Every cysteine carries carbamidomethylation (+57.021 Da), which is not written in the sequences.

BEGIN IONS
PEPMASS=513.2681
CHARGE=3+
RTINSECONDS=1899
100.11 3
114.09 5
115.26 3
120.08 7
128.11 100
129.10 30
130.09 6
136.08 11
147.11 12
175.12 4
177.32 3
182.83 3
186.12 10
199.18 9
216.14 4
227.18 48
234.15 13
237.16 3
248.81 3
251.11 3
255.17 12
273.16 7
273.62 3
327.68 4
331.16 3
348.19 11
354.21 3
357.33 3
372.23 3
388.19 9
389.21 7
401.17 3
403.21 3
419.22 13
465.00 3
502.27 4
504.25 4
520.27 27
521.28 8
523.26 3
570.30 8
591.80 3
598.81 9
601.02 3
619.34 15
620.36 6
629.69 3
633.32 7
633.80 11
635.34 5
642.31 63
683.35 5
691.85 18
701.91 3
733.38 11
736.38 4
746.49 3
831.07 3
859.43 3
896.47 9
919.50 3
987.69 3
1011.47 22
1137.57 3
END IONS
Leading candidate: (+42.01)-IVSGKDYNVTANSK (confidence 0.99)
Elemental formula: C66H108N18O24 | Intensity explained: 73% | Backbone bonds with an ion: 10 of 13 | From protein: L-lactate dehydrogenase A chain (LDHA, P00338) | Position in protein: 77-90 | Observed mass: 1536.782 Da
Peak labels:
128.11	a_1
129.10	y_1-18
130.09	y_1-17
136.08	Y immonium
147.11	y_1
186.12	internal GK
216.14	y_2-18
227.18	a_2
234.15	y_2
237.16	b_2-18
255.17	b_2
273.16	internal SGK
331.16	y_3-17
348.19	y_3
372.23	internal VSGK
403.21	b_7(2+)
419.22	y_4
520.27	y_5
619.34	y_6
633.80	y_12-17(2+)
642.31	y_12(2+)
691.85	y_13(2+)
733.38	y_7
1011.47	y_9

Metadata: The sample was sourced from Homo sapiens. Digestion: trypsin. The technique used to fragment the peptides was HCD.